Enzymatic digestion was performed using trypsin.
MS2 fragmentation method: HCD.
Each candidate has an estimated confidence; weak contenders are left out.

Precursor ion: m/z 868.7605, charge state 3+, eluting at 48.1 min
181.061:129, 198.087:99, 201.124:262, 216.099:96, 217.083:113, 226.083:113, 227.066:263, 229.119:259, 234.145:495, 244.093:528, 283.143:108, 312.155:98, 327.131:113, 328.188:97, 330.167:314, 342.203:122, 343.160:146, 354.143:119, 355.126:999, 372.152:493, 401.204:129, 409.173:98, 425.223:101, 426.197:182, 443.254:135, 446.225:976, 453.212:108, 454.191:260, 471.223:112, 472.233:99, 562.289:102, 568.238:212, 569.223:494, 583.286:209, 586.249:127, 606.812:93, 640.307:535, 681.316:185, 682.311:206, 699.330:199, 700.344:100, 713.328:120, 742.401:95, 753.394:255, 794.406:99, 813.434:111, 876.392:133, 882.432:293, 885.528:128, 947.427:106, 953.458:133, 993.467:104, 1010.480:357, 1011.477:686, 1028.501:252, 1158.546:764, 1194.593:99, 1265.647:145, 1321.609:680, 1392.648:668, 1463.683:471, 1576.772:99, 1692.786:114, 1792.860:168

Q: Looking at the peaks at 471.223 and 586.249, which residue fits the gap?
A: A difference of 115.026 is observed; it matches aspartate (D), residue mass 115.027.

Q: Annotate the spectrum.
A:
mz,ion
201.124,internal-DI-28
216.099,a2
217.083,internal-TD
226.083,b2-18
227.066,b2-17
229.119,internal-DI
234.145,y2
244.093,b2
283.143,y5-18^2
312.155,internal-LTD-18
328.188,internal-VDI
330.167,internal-LTD
342.203,internal-DIL
343.160,internal-DQV
354.143,b3-18
355.126,b3-17
372.152,b3
401.204,internal-TDLA
443.254,internal-DILT
446.225,y4
453.212,b4-18
454.191,b4-17
471.223,b4
568.238,b5-18
569.223,b5-17
583.286,y5
586.249,b5
640.307,y6
681.316,b6-18
682.311,b6-17
699.330,b6
753.394,y7
794.406,b7-18
882.432,y8
953.458,y17^2
993.467,y9-18
1010.480,b9-18
1011.477,y9
1028.501,b9
1158.546,y10
1194.593,b11-18
1265.647,b12-18
1321.609,y11
1392.648,y12
1463.683,y13
1576.772,y14
1792.860,y16

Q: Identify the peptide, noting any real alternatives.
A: QDQVDILTDLAAYFEEIGHPDSK
Assignment confidence: very high, 99%

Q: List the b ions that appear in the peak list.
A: b2, b3, b4, b5, b6 and b9.

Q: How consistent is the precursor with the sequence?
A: The error is +7.9 ppm, given a calculated m/z of 868.7537.

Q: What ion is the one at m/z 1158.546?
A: The signal at m/z 1158.546 corresponds to y10, namely the last 10 residues (FEEIGHPDSK), charge 1+.